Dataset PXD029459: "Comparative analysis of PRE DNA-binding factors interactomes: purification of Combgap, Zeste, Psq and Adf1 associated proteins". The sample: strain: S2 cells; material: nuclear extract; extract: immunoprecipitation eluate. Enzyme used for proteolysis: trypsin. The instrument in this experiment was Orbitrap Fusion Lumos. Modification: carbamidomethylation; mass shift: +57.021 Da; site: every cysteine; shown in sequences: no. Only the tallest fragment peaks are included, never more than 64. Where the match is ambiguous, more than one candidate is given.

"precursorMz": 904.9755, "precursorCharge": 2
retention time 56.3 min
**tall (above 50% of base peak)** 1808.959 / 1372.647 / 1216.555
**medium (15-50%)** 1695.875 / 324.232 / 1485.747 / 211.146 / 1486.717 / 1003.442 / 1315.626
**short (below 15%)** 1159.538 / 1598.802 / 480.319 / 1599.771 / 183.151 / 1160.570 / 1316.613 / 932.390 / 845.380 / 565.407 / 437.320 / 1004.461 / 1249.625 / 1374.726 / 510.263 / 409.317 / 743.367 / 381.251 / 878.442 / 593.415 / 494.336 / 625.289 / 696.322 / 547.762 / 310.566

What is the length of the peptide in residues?
Number of residues: 18.

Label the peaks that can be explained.
precursor 1808.959, y14 1372.647, y12 1216.555, y17 1695.875, b3 324.232, y15 1485.747, b2 211.146, y9 1003.442, y13 1315.626, y11 1159.538, y16 1598.802, internal PIIGV 480.319, a2 183.151, y8 932.390, y7 845.380, b4 437.320, y4 510.263, y15²⁺ 743.367, internal PIIG 381.251, b6 593.415, b5 494.336, y5 625.289

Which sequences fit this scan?
IPIIGVGGVASGYDAYEK
Posterior probability: 0.99